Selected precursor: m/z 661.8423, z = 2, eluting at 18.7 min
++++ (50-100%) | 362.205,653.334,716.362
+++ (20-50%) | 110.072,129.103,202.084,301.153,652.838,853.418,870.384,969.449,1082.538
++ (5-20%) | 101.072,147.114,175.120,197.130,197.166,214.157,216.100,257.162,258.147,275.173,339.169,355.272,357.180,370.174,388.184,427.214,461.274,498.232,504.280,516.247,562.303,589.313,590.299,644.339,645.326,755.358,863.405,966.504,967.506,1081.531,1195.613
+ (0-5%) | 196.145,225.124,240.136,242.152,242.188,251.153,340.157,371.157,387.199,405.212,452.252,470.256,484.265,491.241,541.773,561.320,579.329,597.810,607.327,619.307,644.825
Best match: QLDLHPDELSR 0.99
Chemical formula: C56H91N17O20; Calculated monoisotopic mass: 1321.6626 Da; Intensity explained: 49%; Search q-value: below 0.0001; Protein: Methionine biosynthesis MetW (DEACI_0197, A0A8S0WVG6); Protein positions: 463-473; Protein's organism: Acididesulfobacillus acetoxydans; Precursor neutral mass: 1321.670 Da
Interpreted peaks:
- 101.072: a1
- 110.072: imm H
- 175.120: y1
- 214.157: a2
- 225.124: b2-17
- 242.152: b2
- 251.153: internal LH
- 301.153: y5-18(2+)
- 339.169: b3-18
- 340.157: b3-17
- 357.180: b3
- 427.214: y7(2+)
- 452.252: b4-18
- 470.256: b4
- 504.280: y4
- 579.329: a5
- 589.313: b5-18
- 590.299: b5-17
- 597.810: y10(2+)
- 607.327: b5
- 619.307: y5
- 652.838: parent-18(2+)
- 653.334: parent-17(2+)
- 716.362: y6
- 853.418: y7
- 966.504: y8
- 967.506: y8 isotope
- 1081.531: y9
Probable co-eluting peptide: KIIVDTYGGMAR [z=2] - b2 242.188, b3 355.272, y5 491.241, y7 755.358, y8 870.384, y9 969.449, y10 1082.538, y11 1195.613

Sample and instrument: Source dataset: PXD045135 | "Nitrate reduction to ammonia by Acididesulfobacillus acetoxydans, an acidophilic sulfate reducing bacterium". The analysed material came from Acididesulfobacillus acetoxydans. Proteolysis was carried out with trypsin. Measured on Orbitrap Exploris 480 (HCD).